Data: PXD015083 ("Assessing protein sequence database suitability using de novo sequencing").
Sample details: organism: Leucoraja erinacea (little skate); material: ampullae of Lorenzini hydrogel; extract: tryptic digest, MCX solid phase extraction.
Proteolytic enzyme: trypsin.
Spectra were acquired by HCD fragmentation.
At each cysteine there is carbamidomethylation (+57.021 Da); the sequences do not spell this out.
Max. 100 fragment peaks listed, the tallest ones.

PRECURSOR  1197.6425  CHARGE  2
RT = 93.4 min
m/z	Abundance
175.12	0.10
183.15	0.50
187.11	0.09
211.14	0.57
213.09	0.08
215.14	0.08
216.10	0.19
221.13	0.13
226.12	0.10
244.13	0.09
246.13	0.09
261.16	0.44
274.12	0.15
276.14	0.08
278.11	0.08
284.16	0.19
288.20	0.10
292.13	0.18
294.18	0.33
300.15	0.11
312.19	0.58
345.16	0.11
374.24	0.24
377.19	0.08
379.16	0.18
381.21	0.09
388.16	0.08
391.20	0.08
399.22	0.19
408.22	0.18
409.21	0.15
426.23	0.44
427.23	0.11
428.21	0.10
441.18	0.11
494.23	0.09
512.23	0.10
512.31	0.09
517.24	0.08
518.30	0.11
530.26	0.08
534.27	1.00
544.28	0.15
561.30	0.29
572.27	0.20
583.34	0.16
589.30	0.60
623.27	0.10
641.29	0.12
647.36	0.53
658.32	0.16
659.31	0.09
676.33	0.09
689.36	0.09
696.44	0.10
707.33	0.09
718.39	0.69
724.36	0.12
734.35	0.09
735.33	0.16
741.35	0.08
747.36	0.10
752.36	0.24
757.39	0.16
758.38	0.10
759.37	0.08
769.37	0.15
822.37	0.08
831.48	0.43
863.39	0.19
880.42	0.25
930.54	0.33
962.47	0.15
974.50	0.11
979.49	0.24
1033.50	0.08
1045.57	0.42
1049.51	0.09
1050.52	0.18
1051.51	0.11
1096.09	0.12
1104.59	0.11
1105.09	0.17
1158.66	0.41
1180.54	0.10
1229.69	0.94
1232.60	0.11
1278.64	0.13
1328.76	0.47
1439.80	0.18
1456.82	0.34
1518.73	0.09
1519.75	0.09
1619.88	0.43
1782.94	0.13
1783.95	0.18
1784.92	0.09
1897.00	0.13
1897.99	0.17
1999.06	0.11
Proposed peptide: SVPLTNYYQVALDVLALCINK
ID confidence: secure
Alternatives: nothing close
PTMs: only the fixed ones
Molecular formula: C109H176N26O32S
Precursor mass error: +1.7 ppm
Matched intensity: 67%
Bonds covered: 17 of 20
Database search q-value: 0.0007
Protein match: Transcobalamin 1 (TCN1, A0A0B4UD87)
Stretches of unproven order: S1-V2, L4-T5, N20-K21
Annotation:
ion	m/z
y2	261.16
y3	374.24
y4	534.27
y5	647.36
y6	718.39
y7	831.48
y8	930.54
y9	1045.57
y10	1158.66
y11	1229.69
y12	1328.76
y13	1456.82
y14	1619.88
y15	1782.94
y16	1897.00
y19²⁺	1104.59
b2	187.11
b3	284.16
y2-NH3	244.13
y4-NH3	517.24
y13-NH3	1439.80
y19-NH3²⁺	1096.09
b7-H2O	757.39
int. PL-CO	183.15
int. PL	211.14
int. LT	215.14
int. TN	216.10
int. LC-CO	246.13
int. LC	274.12
int. NY	278.11
int. YQ	292.13
int. PLT-H2O	294.18
int. ALD	300.15
int. PLT	312.19
int. ALC	345.16
int. TNY	379.16
int. CIN	388.16
int. YQV	391.20
int. VALD	399.22
int. PLTN	426.23
int. NYY	441.18
int. PLTNY	589.30
int. PLTNYY	752.36
y19²⁺ iso1	1105.09
y15 iso1	1783.95